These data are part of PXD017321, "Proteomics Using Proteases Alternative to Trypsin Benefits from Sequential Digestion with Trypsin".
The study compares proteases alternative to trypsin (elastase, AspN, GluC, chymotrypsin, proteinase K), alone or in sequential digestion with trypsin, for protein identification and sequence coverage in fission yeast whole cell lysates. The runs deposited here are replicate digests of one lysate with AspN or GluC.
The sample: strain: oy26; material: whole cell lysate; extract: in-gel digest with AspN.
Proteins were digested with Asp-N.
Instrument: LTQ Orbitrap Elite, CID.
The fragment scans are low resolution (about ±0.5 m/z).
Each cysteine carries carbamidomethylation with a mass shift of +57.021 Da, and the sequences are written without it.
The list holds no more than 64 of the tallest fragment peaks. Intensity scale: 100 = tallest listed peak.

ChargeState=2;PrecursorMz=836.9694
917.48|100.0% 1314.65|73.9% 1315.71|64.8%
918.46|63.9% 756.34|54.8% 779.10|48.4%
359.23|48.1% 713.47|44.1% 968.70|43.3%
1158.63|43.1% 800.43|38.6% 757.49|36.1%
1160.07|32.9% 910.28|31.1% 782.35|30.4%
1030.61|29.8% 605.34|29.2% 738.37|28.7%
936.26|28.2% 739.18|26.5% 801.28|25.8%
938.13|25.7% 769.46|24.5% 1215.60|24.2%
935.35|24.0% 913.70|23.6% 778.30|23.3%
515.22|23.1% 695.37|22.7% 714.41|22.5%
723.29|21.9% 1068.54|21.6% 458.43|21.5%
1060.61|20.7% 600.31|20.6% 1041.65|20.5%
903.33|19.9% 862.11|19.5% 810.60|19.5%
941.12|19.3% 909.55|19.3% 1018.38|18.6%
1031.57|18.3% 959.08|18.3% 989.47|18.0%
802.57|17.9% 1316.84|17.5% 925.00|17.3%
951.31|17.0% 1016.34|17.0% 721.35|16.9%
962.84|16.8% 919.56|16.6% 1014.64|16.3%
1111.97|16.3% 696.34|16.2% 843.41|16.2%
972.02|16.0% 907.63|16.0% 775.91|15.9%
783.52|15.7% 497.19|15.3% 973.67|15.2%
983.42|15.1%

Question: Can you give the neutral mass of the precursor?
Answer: The neutral mass is 1671.924 Da, from (m/z − 1.00728) × 2.

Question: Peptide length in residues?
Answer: The peptide is 16 residues long.

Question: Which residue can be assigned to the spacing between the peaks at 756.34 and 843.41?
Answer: The residue mass of serine (S) is 87.03, which matches the gap of 87.07.

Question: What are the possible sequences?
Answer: DASAGIQLSPQFVKLV - 99%

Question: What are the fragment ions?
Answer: 359.23 [y3], 458.43 [y4], 605.34 [y5], 917.48 [y8], 1030.61 [y9], 1158.63 [y10], 515.22 [b6], 756.34 [b8], 843.41 [b9], 1068.54 [b11], 1215.60 [b12], 1314.65 [b13], 497.19 [b6-H2O], 738.37 [b8-H2O], 918.46 [y8 M+1], 1031.57 [y9 M+1], 1315.71 [b13 M+1]

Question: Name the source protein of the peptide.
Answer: Glyceraldehyde-3-phosphate dehydrogenase 2 (gpd3, O43026), residues 296 to 311; it is shared, with other genes numbering 1.

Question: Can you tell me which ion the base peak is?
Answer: The ion observed at m/z 917.48 is y8. It represents the last 8 residues (SPQFVKLV), charge 1+.

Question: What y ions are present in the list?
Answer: y3, y4, y5, y8, y9 and y10.